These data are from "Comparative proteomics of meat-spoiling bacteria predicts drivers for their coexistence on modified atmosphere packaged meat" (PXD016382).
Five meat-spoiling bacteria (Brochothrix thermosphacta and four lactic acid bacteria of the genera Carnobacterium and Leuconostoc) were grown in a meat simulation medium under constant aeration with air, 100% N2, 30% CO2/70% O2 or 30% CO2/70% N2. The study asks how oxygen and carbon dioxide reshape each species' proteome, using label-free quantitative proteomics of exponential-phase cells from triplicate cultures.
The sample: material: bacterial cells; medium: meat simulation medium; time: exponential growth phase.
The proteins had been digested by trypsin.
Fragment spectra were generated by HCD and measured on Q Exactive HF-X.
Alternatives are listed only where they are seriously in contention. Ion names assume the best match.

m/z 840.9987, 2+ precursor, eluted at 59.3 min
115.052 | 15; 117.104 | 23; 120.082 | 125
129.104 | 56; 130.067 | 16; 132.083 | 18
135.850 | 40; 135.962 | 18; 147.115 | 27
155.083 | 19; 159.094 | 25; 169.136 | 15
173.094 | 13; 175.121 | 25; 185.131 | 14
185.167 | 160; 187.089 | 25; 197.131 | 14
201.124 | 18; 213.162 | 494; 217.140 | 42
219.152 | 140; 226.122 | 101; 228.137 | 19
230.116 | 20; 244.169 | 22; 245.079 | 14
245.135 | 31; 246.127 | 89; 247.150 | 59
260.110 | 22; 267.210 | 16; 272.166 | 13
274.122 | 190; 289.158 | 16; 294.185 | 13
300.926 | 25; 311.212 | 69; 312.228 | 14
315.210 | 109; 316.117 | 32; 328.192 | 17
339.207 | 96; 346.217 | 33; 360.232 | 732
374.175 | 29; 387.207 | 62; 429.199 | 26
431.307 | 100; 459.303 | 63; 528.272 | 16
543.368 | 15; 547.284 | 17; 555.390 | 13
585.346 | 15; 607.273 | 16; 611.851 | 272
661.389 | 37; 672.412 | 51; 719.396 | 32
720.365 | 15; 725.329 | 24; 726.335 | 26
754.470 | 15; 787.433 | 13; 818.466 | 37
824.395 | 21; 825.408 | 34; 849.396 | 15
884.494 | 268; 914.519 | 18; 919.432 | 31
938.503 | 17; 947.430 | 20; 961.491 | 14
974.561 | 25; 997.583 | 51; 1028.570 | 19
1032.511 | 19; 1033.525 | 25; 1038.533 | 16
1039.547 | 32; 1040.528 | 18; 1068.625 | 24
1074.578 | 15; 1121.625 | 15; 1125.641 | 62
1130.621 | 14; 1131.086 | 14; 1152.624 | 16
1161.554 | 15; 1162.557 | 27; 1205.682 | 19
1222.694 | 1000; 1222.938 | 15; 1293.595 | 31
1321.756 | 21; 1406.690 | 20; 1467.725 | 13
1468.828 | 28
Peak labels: 120.082 (immonium F); 155.083 (int(PG)); 169.136 (int(VP-CO)); 175.121 (y1); 185.131 (int(AL)); 185.167 (a2); 197.131 (int(VP)); 213.162 (b2); 226.122 (int(PGA)); 245.079 (int(DE)); 339.207 (int(PGAL)); 346.217 (int(VFV)); 360.232 (b3); 431.307 (a4); 459.303 (b4); 543.368 (y5); 611.851 (y12++); 661.389 (y13++); 672.412 (y6); 787.433 (y7); 884.494 (y8); 997.583 (y9); 1068.625 (y10); 1125.641 (y11); 1222.694 (y12); 1321.756 (y13); 1468.828 (y14)
Proposed sequence: IVFVPGALPDEVAVVR
ID confidence: very high
Not ruled out: nothing close
PTMs: none
Molecular formula: C79H129N19O21
Mass error: +13.0 ppm
Explained intensity: 64%
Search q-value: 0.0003
Observed mass: 1679.983 Da